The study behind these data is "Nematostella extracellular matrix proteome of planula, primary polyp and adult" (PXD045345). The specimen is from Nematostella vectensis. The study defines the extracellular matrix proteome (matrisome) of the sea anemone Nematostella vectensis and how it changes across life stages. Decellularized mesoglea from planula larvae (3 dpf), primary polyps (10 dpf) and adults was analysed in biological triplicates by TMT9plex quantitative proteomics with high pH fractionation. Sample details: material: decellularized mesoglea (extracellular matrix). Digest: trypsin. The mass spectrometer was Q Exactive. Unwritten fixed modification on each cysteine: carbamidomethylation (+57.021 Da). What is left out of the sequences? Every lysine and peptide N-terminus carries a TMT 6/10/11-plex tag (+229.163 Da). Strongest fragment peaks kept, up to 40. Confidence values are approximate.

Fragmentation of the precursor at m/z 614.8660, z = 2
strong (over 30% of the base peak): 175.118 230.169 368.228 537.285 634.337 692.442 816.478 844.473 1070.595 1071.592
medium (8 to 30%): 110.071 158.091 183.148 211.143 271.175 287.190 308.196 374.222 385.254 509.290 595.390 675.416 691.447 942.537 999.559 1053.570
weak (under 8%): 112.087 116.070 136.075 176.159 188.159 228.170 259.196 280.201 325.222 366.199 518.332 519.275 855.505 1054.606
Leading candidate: GSYPPIPLR [99%]
Mods: only the fixed ones | Formula: C55[13C]4H94N13[15N]O14 | Error: -0.3 ppm | Share of listed intensity explained: 74% | Bonds covered: 6 of 8 | Protein: non-specific serine/threonine protein kinase (NEMVEDRAFT_v1g79942, A7RG20) | Organism: Nematostella vectensis | Neutral mass: 1227.717 Da | Order not shown by the fragments: P5-I6, P7-L8
Annotation: 175.118 (y1+), 385.254 (y3+), 595.390 (y5+), 692.442 (y6+), 855.505 (y7+), 942.537 (y8+), 287.190 (b1+), 374.222 (b2+), 537.285 (b3+), 634.337 (b4+), 844.473 (b6+), 1054.606 (b8+), 158.091 (y1-NH3+), 271.175 (y2-NH3+), 368.228 (y3-NH3+), 675.416 (y6-NH3+), 519.275 (b3-H2O+), 259.196 (a1+), 509.290 (a3+), 816.478 (a6+), 183.148 (internal PI-CO), 211.143 (internal PI), 308.196 (internal PPI), 518.332 (internal PPIPL), 112.087 (imm. R-NH3), 136.075 (imm. Y), 230.169 (cleaved tag)